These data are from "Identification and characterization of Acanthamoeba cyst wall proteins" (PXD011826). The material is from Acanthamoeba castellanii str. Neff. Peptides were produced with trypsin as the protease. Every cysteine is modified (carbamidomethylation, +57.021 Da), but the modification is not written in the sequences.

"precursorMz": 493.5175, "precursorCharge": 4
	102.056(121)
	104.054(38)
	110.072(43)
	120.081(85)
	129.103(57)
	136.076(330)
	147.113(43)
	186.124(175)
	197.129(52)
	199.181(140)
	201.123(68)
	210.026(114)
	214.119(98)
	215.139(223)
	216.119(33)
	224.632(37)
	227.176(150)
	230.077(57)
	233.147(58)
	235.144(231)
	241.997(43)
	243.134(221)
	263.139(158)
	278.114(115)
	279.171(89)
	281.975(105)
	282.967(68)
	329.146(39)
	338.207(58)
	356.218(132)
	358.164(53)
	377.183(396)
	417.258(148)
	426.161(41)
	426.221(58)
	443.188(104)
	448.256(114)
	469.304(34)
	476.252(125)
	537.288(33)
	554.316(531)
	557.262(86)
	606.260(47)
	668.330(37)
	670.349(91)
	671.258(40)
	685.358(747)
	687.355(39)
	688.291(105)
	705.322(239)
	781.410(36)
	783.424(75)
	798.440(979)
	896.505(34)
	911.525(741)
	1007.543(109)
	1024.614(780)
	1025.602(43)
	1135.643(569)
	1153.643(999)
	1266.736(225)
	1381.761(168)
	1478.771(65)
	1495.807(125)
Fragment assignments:
immonium E 102.056
immonium M 104.054
immonium H 110.072
y1-H2O 129.103
immonium Y 136.076
y1 147.113
internal-NV-CO 186.124
internal-LL-CO 199.181
internal-NV 214.119
internal-LE-CO 215.139
internal-LL 227.176
internal-ND 230.077
a2 235.144
internal-LE 243.134
b2 263.139
internal-YN 278.114
internal-VND 329.146
internal-LEL-H2O 338.207
internal-LEL 356.218
internal-DLE 358.164
b3 377.183
y3 417.258
internal-NVND 443.188
a4 448.256
internal-LELL 469.304
b4 476.252
y4-NH3 537.288
y4 554.316
y5-NH3 668.330
y5 685.358
b6-NH3 688.291
b6 705.322
y6-NH3 781.410
y6 798.440
y7 911.525
y8 1024.614
y9-H2O 1135.643
y9 1153.643
y10 1266.736
y11 1381.761
y12-NH3 1478.771
y12 1495.807
Suggested sequence: VYNVNDLELLLMHNRK
Match probability: 99%
Modifications: none; Theoretical neutral mass: 1970.0408 Da; Share of listed intensity explained: 87%; Cleavages seen: 13 of 15; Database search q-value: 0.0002; Measured neutral mass: 1970.041 Da